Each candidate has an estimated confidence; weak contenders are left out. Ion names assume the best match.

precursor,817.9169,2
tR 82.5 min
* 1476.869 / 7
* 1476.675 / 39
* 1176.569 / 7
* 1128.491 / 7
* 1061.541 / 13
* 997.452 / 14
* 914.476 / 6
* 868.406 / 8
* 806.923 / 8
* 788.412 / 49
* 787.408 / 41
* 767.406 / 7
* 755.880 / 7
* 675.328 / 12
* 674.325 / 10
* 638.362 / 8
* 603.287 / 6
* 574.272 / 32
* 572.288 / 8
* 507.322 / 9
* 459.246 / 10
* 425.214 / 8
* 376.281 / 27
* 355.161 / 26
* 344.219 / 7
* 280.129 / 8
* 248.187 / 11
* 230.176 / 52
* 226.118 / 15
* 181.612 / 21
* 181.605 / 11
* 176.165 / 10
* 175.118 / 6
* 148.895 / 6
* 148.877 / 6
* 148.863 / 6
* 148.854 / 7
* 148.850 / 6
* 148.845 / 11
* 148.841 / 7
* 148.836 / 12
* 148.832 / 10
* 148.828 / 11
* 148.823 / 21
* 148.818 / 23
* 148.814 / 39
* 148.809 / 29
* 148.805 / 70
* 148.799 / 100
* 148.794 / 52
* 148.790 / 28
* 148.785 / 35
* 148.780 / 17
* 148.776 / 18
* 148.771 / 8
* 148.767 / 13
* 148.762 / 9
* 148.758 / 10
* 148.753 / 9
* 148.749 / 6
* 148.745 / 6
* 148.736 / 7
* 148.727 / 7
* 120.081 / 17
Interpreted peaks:
y1 +K[TMT6plex]: 376.281
y2 +M: 507.322
y3 +M: 638.362
y4 +E: 767.406
y5 +F: 914.476
y6 +F: 1061.541
y7 +D: 1176.569
b1 +[TMT6plex]-N: 344.219
b2 +D: 459.246
b3 +D: 574.272
b5 +FF: 868.406
b6 +E: 997.452
b7 +M: 1128.491
immonium F: 120.081
Interpretation: [TMT6plex]-NDDFFEMMK[TMT6plex]
Match probability: 90%
Elemental formula: C67[13C]8H113N13[15N]2O21S2; Theoretical neutral mass: 1633.7886 Da; Mass error: +18.7 ppm; Backbone bonds with an ion: 8 of 8; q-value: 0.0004; Protein: Transcription termination factor Rho (rho, P0AG32); Location: 409-417; Specificity: one end was not made by the enzyme; Order taken from the database: none

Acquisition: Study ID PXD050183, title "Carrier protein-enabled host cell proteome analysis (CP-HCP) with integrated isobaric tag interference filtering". The sample derives from Escherichia coli. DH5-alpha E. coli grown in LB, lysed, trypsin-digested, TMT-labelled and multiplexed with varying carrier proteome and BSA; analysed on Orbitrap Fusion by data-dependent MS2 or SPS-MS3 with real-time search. Sample conditions: strain: DH5-alpha; material: cell lysate digest; medium: LB broth. The sample was digested using trypsin. Setup: Orbitrap Fusion, HCD.